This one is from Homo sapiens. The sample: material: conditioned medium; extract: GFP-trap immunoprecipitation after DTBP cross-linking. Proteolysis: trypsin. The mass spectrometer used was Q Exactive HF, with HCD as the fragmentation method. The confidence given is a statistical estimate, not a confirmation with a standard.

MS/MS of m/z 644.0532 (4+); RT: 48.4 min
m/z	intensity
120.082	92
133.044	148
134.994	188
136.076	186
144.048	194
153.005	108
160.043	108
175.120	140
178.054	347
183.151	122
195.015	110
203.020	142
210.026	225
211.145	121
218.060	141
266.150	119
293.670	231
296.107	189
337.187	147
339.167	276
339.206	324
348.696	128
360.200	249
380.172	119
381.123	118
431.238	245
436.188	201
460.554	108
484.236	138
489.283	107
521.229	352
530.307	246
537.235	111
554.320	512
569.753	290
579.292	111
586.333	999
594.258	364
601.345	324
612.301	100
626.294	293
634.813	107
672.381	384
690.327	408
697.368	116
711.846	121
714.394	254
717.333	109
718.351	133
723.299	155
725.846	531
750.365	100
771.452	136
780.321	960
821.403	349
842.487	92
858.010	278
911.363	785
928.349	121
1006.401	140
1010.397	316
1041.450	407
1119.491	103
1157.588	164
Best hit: C[Carbamidomethyl]YPHPGSELPLQALVMGEGTC[Carbamidomethyl]EK, near certain
Elemental formula: C110H173N29O36S3
Calculated monoisotopic mass: 2572.1760 Da
Protein's organism: Homo sapiens
Precursor neutral mass: 2572.184 Da
Peak assignments: 133.04 [a1], 136.08 [imm(Y)], 296.11 [a2], 339.21 [int. PLQ], 436.19 [y3], 521.23 [b9²⁺], 537.24 [y4], 569.75 [b10²⁺], 594.26 [y5], 626.29 [b11²⁺], 690.33 [b12²⁺], 717.33 [b13-NH3²⁺], 718.35 [y13²⁺], 723.30 [y6], 725.85 [b13²⁺], 780.32 [y7], 911.36 [y8], 1041.45 [b9]